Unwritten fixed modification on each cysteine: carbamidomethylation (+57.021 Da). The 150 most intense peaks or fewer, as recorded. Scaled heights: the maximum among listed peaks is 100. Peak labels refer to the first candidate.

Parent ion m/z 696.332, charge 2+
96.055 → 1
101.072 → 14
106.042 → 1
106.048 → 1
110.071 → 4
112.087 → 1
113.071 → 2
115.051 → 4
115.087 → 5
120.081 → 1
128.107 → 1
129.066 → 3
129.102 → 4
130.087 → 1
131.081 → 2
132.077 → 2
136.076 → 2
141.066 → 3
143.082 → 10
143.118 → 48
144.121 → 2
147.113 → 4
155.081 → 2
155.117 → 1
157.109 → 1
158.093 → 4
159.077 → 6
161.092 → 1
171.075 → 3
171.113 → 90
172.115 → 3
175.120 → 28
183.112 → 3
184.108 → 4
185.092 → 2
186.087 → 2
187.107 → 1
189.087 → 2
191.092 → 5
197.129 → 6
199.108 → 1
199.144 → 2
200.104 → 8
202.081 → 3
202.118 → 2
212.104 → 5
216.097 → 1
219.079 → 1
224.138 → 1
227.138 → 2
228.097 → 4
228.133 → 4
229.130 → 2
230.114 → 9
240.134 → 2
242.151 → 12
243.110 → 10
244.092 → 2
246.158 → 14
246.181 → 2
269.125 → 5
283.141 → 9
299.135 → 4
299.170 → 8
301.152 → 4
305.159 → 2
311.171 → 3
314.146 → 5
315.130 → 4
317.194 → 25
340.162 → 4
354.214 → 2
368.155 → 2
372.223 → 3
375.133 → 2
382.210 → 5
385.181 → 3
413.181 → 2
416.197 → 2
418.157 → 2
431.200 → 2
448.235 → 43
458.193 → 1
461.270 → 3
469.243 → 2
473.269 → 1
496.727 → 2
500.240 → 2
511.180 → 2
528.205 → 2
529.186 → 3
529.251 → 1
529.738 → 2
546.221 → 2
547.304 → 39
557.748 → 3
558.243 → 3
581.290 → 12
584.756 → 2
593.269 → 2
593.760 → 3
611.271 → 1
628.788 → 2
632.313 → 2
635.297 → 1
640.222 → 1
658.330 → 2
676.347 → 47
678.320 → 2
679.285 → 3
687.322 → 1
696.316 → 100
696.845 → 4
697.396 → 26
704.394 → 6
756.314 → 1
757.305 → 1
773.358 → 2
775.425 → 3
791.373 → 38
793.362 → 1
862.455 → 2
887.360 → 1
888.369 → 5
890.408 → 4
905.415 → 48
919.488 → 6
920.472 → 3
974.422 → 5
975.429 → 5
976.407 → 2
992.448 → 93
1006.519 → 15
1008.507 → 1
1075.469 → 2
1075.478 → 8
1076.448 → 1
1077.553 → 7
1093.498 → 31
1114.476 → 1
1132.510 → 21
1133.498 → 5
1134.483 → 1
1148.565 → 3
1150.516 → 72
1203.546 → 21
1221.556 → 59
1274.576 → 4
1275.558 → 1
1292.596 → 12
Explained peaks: y1 +R (175.120), y2 +A (246.158), y3 +A (317.194), y4 +M (448.235), y5 +V (547.304), y6 +E (676.347), y7 +D (791.373), y8 +N (905.415), y9 +S (992.448), y9++ (496.727), y10 +T (1093.498), y11 +G (1150.516), y12 +A (1221.556), y13 +A (1292.596), b2 +VA (171.113), b3 +A (242.151), b4 +G (299.170), b11 (1075.469), y1-H2O (157.109), y1-NH3 (158.093), y2-NH3 (229.130), y6-H2O (658.330), y7-H2O (773.358), y10-H2O (1075.478), y11-H2O (1132.510), y11-NH3 (1133.498), y12-H2O (1203.546), y13-H2O (1274.576), y13-NH3 (1275.558), b3-H2O (224.138), b5-H2O (382.210), b6-H2O (469.243), a2 (143.118), internal AG-CO (101.072), internal AA-CO (115.087), internal AG (129.066), internal GT-CO (131.081), internal GT-H2O (141.066), internal AA (143.082), internal GT (159.077), internal TS-CO (161.092), internal TS-H2O (171.075), internal TS (189.087), internal AAG (200.104), internal SN (202.081), internal AGT-H2O (212.104), internal AGT (230.114), internal AAGT (301.152), internal TSND (418.157), internal EVMA (431.200), internal NDEV (458.193), Imm-R-NH3 (112.087), a2 13C (144.121), b2 13C (172.115)
Putative IDs: {"VAAGTSNDEVMAAR": "almost certain"}
Modifications: none; From protein: Acetolactate synthase (ilvB2, A0ABY3YXL5); Position in protein: 597-610; Precursor neutral mass: 1390.649 Da

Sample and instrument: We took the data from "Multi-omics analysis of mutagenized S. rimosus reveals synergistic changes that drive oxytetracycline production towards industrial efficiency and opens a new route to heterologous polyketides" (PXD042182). The sample analysed here came from Streptomyces rimosus subsp. rimosus. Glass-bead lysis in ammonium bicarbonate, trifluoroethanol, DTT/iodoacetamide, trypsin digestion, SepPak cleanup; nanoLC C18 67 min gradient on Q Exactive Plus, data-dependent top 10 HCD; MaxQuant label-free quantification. Protease for the digest: trypsin. Peaks come from MaxQuant's processed lists, in which most multiply charged fragments are given as 1+.